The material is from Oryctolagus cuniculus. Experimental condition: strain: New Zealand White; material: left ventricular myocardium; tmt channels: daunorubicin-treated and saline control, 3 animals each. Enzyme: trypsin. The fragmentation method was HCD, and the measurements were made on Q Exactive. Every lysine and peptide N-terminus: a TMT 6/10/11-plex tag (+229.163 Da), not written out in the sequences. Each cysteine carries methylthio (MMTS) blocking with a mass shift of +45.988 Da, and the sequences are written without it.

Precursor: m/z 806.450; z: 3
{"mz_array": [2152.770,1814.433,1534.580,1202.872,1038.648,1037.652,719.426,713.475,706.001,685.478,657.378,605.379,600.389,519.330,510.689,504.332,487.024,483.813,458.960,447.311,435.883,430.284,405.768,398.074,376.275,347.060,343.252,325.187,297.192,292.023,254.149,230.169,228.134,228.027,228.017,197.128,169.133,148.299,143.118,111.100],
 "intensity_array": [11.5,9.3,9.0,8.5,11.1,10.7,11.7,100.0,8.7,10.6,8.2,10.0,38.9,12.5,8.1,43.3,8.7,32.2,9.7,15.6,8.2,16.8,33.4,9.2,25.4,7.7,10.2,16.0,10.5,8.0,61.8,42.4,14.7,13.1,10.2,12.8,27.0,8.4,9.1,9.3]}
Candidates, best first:
1) ISLGLPVGAVINCADNTGAK - 0.99
Mods: only the fixed ones
Formula: C99[13C]8H183N25[15N]2O31S2
Calculated mass: 2416.3224 Da
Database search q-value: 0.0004
Measured neutral mass: 2416.328 Da
Peak identities: {"internal VGA": 228.134, "cleaved tag": 230.169, "internal PVG": 254.149, "internal PVGA": 325.187, "b1": 343.252, "y1": 376.275, "b2": 430.284, "y2": 447.311, "y3": 504.332, "b4": 600.389, "y4": 605.379, "a5": 685.478, "b5": 713.475, "y5": 719.426, "b9": 1037.652, "b9 M+1": 1038.648}